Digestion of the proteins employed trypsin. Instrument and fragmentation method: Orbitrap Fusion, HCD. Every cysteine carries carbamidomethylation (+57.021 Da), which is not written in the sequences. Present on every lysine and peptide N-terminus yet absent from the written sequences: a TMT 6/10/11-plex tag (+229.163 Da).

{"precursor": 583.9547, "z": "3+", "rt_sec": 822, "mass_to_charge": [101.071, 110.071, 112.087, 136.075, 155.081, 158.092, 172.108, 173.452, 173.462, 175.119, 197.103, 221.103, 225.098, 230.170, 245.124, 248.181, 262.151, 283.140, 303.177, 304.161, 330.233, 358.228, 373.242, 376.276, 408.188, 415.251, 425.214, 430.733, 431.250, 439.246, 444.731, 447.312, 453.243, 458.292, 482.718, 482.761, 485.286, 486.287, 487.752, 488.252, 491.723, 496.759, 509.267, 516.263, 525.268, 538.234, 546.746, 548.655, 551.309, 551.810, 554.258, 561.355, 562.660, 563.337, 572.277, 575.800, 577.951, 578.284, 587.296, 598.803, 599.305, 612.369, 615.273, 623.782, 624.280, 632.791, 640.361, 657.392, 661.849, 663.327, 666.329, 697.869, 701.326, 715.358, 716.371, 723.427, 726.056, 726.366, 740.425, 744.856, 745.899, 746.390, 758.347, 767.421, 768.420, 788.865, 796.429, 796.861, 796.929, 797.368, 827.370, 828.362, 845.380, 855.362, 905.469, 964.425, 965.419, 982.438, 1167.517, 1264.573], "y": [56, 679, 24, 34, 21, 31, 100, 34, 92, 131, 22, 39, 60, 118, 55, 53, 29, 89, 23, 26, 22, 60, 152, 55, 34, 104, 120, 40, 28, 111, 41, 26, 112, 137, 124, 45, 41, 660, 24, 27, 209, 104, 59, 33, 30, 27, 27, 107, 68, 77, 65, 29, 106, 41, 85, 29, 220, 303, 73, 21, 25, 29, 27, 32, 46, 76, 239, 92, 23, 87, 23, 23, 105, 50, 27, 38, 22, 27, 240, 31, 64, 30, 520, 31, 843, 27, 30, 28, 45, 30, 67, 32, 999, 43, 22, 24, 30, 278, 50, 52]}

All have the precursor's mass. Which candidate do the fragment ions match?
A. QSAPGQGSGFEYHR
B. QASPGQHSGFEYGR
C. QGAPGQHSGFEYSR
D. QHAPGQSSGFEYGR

Candidate C. Matches (b and y ions) = 2 for A, 3 for B, 23 for C and 3 for D.

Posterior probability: 99%
What each peak is:
| m/z | ion |
|---|---|
| 175.119 | y1 +R |
| 262.151 | y2 +S |
| 425.214 | y3 +Y |
| 554.258 | y4 +E |
| 701.326 | y5 +F |
| 758.347 | y6 +G |
| 845.380 | y7 +S |
| 982.438 | y8 +H |
| 491.723 | y8 2+ |
| 1167.517 | y10 +GQ |
| 1264.573 | y11 +P |
| 632.791 | y11 2+ |
| 358.228 | b1 +Q |
| 415.251 | b2 +G |
| 486.287 | b3 +A |
| 640.361 | b5 +PG |
| 768.420 | b6 +Q |
| 453.243 | b7 2+ +H |
| 496.759 | b8 2+ +S |
| 525.268 | b9 2+ +G |
| 598.803 | b10 2+ +F |
| 663.327 | b11 2+ +E |
| 744.856 | b12 2+ +Y |
| 158.092 | y1-NH3 |
| 245.124 | y2-NH3 |
| 408.188 | y3-NH3 |
| 827.370 | y7-H2O |
| 964.425 | y8-H2O |
| 965.419 | y8-NH3 |
| 482.718 | y8-H2O 2+ |
| 546.746 | y9-H2O 2+ |
| 623.782 | y11-H2O 2+ |
| 624.280 | y11-NH3 2+ |
| 444.731 | b7-NH3 2+ |
| 487.752 | b8-H2O 2+ |
| 516.263 | b9-H2O 2+ |
| 330.233 | a1 |
| 458.292 | a3 |
| 612.369 | a5 |
| 740.425 | a6 |
| 577.951 | precursor-H2O 3+ |
| 578.284 | precursor-NH3 3+ |
| 155.081 | int(PG) |
| 197.103 | int(HS-CO) |
| 225.098 | int(HS) |
| 283.140 | int(PGQ) |
| 101.071 | imm. Q |
| 110.071 | imm. H |
| 112.087 | imm. R-NH3 |
| 136.075 | imm. Y |
| 230.170 | whole tag |
| 488.252 | b8-H2O 2+ 13C |
| 599.305 | b10 2+ 13C |